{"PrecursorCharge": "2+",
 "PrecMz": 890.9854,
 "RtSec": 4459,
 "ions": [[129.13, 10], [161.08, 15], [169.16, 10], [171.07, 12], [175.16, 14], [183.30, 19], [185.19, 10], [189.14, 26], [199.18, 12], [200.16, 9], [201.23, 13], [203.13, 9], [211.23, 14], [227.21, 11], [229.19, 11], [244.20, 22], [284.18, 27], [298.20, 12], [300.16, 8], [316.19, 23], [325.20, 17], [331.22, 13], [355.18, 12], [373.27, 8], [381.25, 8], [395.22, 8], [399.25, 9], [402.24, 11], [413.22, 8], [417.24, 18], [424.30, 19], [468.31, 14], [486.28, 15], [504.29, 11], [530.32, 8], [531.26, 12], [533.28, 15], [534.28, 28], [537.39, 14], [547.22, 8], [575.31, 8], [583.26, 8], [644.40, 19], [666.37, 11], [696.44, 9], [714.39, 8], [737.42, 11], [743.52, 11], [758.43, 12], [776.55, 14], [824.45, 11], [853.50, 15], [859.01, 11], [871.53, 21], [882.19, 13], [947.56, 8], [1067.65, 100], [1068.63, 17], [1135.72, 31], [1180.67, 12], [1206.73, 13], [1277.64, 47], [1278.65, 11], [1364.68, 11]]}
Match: TSLDSPLPVQVIEASPK, probability 0.50; else TSLDSPLPVQVLEASPK, probability 0.50
I/L variants: identical fragment masses.
Precursor neutral mass: 1779.956 Da
Marked peaks, taking the likeliest candidate:
y1-H2O	129.13
a2	161.08
b2-H2O	171.07
b2	189.14
y2-NH3	227.21
y2	244.20
b3-H2O	284.18
y3	331.22
b4-H2O	399.25
y4	402.24
b4	417.24
b5-H2O	486.28
b5	504.29
y5	531.26
y10^2	534.28
b6-H2O	583.26
y6	644.40
b7-H2O	696.44
b7	714.39
y7	743.52
y8-H2O	853.50
y8	871.53
parent-H2O^2	882.19
y10	1067.65
y10 M+1	1068.63
y11	1180.67
y12	1277.64
y12 M+1	1278.65
y13	1364.68

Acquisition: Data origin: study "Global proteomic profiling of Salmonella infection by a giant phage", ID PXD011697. Biological source: Salmonella phage SPN3US. Sample conditions: material: cells; medium: M9CA medium with glucose. The peptides result from digestion with trypsin. Which instrument? Orbitrap Fusion Lumos. Fragment m/z values are accurate only to about 0.5.